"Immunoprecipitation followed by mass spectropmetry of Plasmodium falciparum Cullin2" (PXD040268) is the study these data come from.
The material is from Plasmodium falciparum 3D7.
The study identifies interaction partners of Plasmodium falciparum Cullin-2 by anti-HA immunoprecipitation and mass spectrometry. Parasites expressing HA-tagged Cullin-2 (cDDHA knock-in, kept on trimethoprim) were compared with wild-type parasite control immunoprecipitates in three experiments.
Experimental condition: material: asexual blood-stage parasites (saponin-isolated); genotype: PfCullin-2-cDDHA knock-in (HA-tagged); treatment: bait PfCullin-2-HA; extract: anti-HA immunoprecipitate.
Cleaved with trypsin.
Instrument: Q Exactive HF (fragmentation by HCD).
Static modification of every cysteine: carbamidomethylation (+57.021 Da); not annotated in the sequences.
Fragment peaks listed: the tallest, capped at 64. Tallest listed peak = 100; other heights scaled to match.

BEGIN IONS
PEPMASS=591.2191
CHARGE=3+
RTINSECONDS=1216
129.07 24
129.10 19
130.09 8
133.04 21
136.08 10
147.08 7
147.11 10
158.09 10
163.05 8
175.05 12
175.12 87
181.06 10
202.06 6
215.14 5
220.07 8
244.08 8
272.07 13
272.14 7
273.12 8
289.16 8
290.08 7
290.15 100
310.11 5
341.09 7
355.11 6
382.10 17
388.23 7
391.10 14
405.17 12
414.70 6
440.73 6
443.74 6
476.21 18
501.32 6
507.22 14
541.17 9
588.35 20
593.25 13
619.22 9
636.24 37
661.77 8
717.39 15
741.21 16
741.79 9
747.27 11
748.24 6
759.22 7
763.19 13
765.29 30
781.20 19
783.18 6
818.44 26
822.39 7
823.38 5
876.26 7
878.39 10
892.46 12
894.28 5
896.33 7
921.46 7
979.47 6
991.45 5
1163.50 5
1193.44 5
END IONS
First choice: ECCHGDLLECADDR with a sodium ion in place of a proton (+21.982 Da) (unlocalised)
Certainty: probable, 90%
Other contenders: -
Observed mass: 1770.635 Da
Annotated peaks: 290.15: y2, 175.12: y1, 636.24: y5, 765.29: y6, 133.04: immonium C(cam), 781.20: b6, 476.21: y4, 382.10: b6-18(2+), 391.10: b6(2+), 593.25: y10(2+), 763.19: b6-18, 272.07: b2-18, 405.17: y3, 747.27: y6-18, 158.09: y1-17, 741.79: y12(2+), 619.22: y5-17, 273.12: y2-17, 661.77: y11(2+), 272.14: y2-18, 290.08: b2, 894.28: b7, 991.45: y8, 310.11: y5-17(2+)